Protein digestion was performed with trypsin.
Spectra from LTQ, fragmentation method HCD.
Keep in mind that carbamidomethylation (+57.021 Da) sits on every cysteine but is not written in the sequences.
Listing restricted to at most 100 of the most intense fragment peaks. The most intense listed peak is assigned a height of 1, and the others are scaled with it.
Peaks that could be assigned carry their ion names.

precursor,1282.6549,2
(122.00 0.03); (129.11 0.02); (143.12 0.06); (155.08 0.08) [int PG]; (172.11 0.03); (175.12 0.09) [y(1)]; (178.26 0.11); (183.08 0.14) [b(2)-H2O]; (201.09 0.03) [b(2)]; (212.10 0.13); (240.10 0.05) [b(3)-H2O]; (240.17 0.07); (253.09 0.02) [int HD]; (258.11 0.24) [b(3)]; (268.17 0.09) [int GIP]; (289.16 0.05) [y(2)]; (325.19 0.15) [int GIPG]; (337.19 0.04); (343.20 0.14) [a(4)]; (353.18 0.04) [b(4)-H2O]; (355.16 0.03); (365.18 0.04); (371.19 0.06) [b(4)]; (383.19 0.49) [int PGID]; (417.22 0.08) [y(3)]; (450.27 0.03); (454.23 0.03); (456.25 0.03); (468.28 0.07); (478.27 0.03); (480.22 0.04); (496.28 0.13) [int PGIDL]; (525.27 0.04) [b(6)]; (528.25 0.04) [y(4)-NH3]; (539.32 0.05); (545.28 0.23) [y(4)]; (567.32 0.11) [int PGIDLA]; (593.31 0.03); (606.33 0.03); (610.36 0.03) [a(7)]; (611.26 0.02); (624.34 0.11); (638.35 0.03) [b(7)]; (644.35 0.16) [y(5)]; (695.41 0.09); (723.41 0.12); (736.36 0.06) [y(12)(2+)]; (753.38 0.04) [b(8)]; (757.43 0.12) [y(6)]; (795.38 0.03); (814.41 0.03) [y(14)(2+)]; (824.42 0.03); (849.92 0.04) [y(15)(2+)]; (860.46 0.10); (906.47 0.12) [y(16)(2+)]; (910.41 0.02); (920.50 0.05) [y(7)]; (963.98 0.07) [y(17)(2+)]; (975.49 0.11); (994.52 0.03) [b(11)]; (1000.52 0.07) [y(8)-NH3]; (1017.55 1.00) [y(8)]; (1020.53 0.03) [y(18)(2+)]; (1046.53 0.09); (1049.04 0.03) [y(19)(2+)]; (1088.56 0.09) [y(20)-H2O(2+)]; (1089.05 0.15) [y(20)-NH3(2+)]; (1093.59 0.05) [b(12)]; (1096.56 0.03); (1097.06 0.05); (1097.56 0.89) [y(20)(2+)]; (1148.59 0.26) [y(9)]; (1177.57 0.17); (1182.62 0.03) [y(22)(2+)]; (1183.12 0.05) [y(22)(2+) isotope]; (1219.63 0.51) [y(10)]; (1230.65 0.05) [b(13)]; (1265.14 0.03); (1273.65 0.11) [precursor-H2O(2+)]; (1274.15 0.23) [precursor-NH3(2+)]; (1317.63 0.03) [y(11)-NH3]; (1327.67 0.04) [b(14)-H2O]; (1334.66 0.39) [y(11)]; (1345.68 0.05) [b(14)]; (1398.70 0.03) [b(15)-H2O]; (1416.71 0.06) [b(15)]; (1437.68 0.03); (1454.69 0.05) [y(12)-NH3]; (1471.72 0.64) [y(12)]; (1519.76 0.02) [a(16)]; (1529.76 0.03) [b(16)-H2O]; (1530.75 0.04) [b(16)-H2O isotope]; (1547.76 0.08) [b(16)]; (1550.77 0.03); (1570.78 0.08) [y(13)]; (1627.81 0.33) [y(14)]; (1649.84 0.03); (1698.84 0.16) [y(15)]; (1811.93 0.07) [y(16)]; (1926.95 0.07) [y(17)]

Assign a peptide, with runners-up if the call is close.
EAGIPGIDLAGVHDAMPYLVQQNR
Posterior probability: 99%

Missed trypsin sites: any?
Missed cleavages: none.

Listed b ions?
b2, b3, b4, b6, b7, b8, b11, b12, b13, b14, b15 and b16.